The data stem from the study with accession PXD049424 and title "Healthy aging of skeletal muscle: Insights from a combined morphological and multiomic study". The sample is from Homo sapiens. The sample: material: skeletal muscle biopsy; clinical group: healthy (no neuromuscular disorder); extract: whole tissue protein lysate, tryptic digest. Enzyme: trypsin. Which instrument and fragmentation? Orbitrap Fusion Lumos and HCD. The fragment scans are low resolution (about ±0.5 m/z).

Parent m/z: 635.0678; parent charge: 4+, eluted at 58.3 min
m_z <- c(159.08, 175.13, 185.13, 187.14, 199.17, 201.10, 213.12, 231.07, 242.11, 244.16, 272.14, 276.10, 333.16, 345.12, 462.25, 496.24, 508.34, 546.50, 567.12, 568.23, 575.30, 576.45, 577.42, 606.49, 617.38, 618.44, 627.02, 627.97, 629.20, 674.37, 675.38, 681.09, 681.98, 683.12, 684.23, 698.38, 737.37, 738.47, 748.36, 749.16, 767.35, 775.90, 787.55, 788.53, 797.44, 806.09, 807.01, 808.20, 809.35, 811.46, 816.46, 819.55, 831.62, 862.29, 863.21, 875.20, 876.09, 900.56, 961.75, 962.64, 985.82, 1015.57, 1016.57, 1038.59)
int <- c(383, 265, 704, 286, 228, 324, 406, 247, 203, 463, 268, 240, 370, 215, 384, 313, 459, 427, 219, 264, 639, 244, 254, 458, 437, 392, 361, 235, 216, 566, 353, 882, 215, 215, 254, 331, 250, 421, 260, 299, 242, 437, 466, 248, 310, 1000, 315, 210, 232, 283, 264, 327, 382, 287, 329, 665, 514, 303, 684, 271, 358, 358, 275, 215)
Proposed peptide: DPDC(+57.02)KPTIDLETHDIIVIEGEK
Estimated confidence: 99%
Chemical formula: C109H177N27O40S
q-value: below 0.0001
Taxon: Homo sapiens
Fragment assignments:
y2: 276.10
y3: 333.16
y4: 462.25
y5: 575.30
y6: 674.37
y7: 787.55
y8: 900.56
y9: 1015.57
y13++: 748.36
y14++: 806.09
y15++: 862.29
y17++: 961.75
y20+++: 775.90
b2: 213.12
b14++: 819.55
b18++: 1038.59
a2: 185.13
y9++ or b13+++: 508.34
y18+++ or b12-H2O++: 684.23
y5 13C: 576.45
y7 13C: 788.53
y9 13C: 1016.57